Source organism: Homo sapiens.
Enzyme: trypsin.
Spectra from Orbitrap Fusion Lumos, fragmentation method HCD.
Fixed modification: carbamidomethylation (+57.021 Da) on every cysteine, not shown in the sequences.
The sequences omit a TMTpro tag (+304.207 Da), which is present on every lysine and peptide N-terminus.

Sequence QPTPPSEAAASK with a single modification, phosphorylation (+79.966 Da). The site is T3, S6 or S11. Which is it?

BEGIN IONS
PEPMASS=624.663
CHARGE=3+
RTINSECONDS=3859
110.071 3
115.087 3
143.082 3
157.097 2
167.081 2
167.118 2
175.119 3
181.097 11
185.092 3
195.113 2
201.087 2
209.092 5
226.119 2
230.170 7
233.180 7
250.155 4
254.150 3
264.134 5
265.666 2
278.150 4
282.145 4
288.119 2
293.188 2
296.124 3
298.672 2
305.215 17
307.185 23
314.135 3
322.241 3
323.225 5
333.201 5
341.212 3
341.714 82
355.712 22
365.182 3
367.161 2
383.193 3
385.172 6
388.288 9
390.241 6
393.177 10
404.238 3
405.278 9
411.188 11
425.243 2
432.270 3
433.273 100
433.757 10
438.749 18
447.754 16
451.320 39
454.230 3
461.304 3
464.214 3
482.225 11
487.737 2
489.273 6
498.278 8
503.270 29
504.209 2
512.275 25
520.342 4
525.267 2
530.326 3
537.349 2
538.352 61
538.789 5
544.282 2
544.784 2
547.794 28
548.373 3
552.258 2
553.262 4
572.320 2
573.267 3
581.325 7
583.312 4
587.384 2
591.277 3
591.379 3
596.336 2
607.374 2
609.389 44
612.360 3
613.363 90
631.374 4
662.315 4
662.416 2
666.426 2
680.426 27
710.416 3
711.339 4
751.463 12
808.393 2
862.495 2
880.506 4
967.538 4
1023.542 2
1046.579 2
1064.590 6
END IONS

The signal assigned to y9++ at 581.325, y7 at 967.538 and y8 at 1064.590 is compatible with T3 and not with S6. The signal assigned to y2 at 538.352, y3 at 609.389 and y4 at 680.426 is compatible with T3 and not with S11. Assigned site T3: QPT[Phospho]PPSEAAASK.

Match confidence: 99%
Ion assignments: 451.320 y1 | 538.352 y2 | 609.389 y3 | 680.426 y4 | 751.463 y5 | 880.506 y6 | 967.538 y7 | 1064.590 y8 | 581.325 y9++ | 433.273 b1 | 530.326 b2 | 711.339 b3 | 808.393 b4 | 520.342 y2-H2O | 591.379 y3-H2O | 662.416 y4-H2O | 862.495 y6-H2O | 1046.579 y8-H2O | 572.320 y9-H2O++ | 613.363 b3-H3PO4 | 710.416 b4-H3PO4 | 1023.542 b7-H3PO4 | 405.278 a1 | 115.087 int AA-CO | 143.082 int AA | 157.097 int PS-CO | 167.081 int PS-H2O | 167.118 int PP-CO | 185.092 int PS | 195.113 int PP | 201.087 int EA | 264.134 int PPS-H2O | 282.145 int PPS | 288.119 int SEA | 296.124 int PSE-H2O | 314.135 int PSE | 385.172 int PSEA | 411.188 int PPSE | 482.225 int PPSEA | 553.262 int PPSEAA | 305.215 whole tag